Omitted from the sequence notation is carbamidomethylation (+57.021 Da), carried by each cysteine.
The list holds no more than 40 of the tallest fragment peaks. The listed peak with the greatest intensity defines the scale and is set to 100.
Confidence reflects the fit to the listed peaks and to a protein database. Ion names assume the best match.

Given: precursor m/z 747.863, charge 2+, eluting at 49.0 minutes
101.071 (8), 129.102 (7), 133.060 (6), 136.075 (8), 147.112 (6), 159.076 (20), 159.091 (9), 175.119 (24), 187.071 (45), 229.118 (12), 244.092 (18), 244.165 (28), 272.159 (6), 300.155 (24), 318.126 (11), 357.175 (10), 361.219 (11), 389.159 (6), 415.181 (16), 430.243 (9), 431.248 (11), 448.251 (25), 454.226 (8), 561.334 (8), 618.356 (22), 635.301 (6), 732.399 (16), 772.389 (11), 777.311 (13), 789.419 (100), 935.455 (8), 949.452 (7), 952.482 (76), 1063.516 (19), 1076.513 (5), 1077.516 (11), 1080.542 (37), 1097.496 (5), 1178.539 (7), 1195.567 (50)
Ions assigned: 175.12 y1, 361.22 y3, 448.25 y4, 561.33 y5, 618.36 y6, 732.40 y7, 789.42 y8, 952.48 y9, 1080.54 y10, 1195.57 y11, 187.07 b2, 300.16 b3, 415.18 b4, 430.24 y4-H2O, 772.39 y8-NH3, 935.46 y9-NH3, 1063.52 y10-NH3, 1178.54 y11-NH3, 159.08 a2, 272.16 a3, 229.12 internal LD, 244.09 internal DQ, 357.18 internal LDQ, 101.07 Q immonium, 136.08 Y immonium
Proposed peptide: DALDQYGNGLSSVR (confident, 99%)
PTMs: none; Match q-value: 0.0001; Protein match: 2-amino-3-ketobutyrate coenzyme A ligase, mitochondrial (LOC116306389, A0A6P8J2K4); Observed mass: 1493.711 Da; Order not fixed by the main ion series: D1-A2, S12-V13

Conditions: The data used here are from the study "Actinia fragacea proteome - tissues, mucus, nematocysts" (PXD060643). Species: Actinia fragacea. Enzyme: trypsin. Tandem mass spectra were obtained on Q Exactive HF.